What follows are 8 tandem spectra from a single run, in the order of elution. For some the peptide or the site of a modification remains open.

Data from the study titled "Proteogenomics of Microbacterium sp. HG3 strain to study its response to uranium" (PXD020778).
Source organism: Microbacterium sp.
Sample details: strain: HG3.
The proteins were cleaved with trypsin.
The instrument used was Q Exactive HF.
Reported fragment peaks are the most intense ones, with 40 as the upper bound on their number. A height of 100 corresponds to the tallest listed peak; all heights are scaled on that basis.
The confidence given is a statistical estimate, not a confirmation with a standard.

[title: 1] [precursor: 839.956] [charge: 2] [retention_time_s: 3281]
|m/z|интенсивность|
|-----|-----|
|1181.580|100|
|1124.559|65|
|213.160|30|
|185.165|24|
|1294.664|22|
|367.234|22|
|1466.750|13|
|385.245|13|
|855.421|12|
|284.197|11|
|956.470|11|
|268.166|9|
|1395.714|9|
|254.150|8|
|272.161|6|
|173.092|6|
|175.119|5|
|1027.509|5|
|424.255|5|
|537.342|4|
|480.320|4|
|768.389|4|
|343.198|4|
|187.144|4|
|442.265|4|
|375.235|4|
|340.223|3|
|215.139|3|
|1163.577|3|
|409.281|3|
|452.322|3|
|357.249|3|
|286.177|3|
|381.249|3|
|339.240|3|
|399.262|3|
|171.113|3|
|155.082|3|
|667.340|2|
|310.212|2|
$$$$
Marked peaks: 155.082 is internal GP | 171.113 is internal VA | 173.092 is internal AT | 175.119 is y1 | 185.165 is a2 | 187.144 is internal TL-CO | 213.160 is b2 | 215.139 is internal TL | 254.150 is internal VAT-H2O | 268.166 is internal LGP | 272.161 is internal VAT | 284.197 is b3 | 286.177 is internal ATL | 343.198 is internal ATLG | 357.249 is a4 | 367.234 is b4-H2O | 375.235 is y3 | 385.245 is b4 | 480.320 is b5-H2O | 537.342 is b6-H2O | 667.340 is y5 | 768.389 is y6 | 855.421 is y7 | 956.470 is y8 | 1027.509 is y9 | 1124.559 is y10 | 1163.577 is y11-H2O | 1181.580 is y11 | 1294.664 is y12 | 1395.714 is y13 | 1466.750 is y14
Top candidate: IVATLGPATSTYETVR
Reliability: 99%
Alternative assignments: none

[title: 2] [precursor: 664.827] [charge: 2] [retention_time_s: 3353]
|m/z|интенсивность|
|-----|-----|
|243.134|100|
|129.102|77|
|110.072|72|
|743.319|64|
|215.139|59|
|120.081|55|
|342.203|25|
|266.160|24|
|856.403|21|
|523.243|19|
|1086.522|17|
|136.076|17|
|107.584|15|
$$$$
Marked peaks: 129.102 is y1-H2O | 136.076 is Imm-Y | 215.139 is a2 | 243.134 is b2 | 342.203 is b3 | 523.243 is y5 | 743.319 is y7 | 856.403 is y8 | 1086.522 is y10
Top candidate: LEVMLGYSDSSK
Reliability: 90%
Alternative assignments: none

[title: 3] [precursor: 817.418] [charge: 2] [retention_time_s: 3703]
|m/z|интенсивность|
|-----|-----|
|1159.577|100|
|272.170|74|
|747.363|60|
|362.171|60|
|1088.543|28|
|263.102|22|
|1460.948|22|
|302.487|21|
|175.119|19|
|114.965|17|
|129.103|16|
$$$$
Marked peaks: 175.119 is y1 | 263.102 is b2 | 362.171 is b3 | 747.363 is y6 | 1088.543 is y9 | 1159.577 is y10
Top candidate: FDVIANQVTINDER
Reliability: 90%
Alternative assignments: none

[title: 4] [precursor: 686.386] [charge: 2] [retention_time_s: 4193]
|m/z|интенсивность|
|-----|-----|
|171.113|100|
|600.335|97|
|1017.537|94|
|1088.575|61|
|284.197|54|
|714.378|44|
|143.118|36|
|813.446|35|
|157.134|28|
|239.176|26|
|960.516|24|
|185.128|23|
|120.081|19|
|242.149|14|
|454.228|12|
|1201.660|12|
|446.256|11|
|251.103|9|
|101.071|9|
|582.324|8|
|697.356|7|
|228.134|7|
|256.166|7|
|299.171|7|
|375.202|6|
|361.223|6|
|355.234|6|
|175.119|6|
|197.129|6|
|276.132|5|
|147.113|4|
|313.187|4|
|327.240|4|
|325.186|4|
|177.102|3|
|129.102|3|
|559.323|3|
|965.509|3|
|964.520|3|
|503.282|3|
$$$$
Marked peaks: 120.081 is Imm-F | 129.102 is y1-H2O | 143.118 is a2 | 147.113 is y1 | 157.134 is internal AL-CO | 171.113 is b2 | 185.128 is internal AL | 228.134 is internal GGL | 242.149 is internal LAG | 256.166 is internal ALA | 276.132 is internal AGF | 284.197 is b3 | 313.187 is internal ALAG | 325.186 is internal PGGL | 327.240 is a4 | 355.234 is b4 | 375.202 is internal AGFV | 446.256 is y4 | 454.228 is internal PGGLE | 503.282 is y5 | 559.323 is b6 | 582.324 is y6-H2O | 600.335 is y6 | 697.356 is y7-NH3 | 714.378 is y7 | 813.446 is y8 | 960.516 is y9 | 1017.537 is y10 | 1088.575 is y11 | 1201.660 is y12
Top candidate: VALAGFVNPGGLEK
Reliability: 99%
Alternative assignments: none

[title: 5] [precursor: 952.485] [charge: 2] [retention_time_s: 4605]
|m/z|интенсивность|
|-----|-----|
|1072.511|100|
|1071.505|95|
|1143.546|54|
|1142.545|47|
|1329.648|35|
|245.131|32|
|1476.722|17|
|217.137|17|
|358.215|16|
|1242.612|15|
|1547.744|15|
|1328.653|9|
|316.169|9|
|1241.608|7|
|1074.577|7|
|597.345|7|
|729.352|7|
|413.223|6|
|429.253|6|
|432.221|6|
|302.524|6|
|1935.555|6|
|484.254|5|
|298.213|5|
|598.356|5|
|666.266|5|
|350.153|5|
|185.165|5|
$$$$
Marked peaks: 217.137 is a2 | 245.131 is b2 | 298.213 is internal LIA | 358.215 is b3 | 429.253 is b4 | 432.221 is y4 | 729.352 is y7 | 1071.505 is y11 | 1072.511 is y11 iso1 | 1142.545 is y12 | 1143.546 is y12 iso1 | 1241.608 is y13 | 1328.653 is y14
Top candidate: MLIAFSVAPSGTPAEGAER
Reliability: 99%
Alternative assignments: none

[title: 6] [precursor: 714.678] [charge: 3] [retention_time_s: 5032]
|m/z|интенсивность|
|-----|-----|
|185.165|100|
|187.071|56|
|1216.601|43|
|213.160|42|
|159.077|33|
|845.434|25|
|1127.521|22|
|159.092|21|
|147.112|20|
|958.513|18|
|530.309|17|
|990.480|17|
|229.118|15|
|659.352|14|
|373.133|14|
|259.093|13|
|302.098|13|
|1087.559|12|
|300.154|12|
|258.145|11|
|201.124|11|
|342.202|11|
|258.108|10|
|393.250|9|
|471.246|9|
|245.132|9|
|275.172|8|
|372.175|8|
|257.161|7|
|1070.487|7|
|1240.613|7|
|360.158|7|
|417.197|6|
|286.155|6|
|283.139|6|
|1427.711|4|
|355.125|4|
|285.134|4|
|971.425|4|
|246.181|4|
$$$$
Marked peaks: 147.112 is y1 | 159.077 is a2 | 159.092 is Imm-W | 187.071 is b2 | 257.161 is y2-H2O | 258.108 is b3 | 258.145 is y2-NH3 | 275.172 is y2 | 300.154 is internal ADL | 302.098 is internal DAD | 355.125 is b4-H2O | 360.158 is internal DLM | 372.175 is internal EEL | 373.133 is b4 | 417.197 is internal MVW | 990.480 is y9 | 1127.521 is y10 | 1240.613 is y11
Top candidate: ADADLMVWLHGDTAEELQK
Reliability: 90%
Alternative assignments: none

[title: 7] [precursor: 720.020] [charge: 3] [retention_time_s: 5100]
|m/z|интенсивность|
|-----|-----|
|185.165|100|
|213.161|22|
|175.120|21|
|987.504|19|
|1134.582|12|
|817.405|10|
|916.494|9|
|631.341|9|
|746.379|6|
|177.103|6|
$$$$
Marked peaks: 175.120 is y1 | 185.165 is a2 | 213.161 is b2 | 631.341 is y5 | 746.379 is y6 | 817.405 is y7 | 987.504 is y9 | 1134.582 is y10
Top candidate: VLGFDPEEHFAVADDVIER
Reliability: 90%
Alternative assignments: none

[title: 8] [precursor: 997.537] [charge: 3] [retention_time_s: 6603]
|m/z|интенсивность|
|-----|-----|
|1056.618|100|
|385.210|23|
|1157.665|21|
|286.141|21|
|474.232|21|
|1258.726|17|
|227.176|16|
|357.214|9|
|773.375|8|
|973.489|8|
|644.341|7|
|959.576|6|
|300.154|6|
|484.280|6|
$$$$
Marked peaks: 227.176 is internal LL | 286.141 is b3 | 357.214 is a4 | 385.210 is b4 | 484.280 is b5 | 959.576 is y8 | 1056.618 is y9 | 1157.665 is y10 | 1258.726 is y11
Top candidate: VADVVGAGGGPTTTLTTSFTTPPSNIFLLR
Reliability: 60%
Alternative assignments: none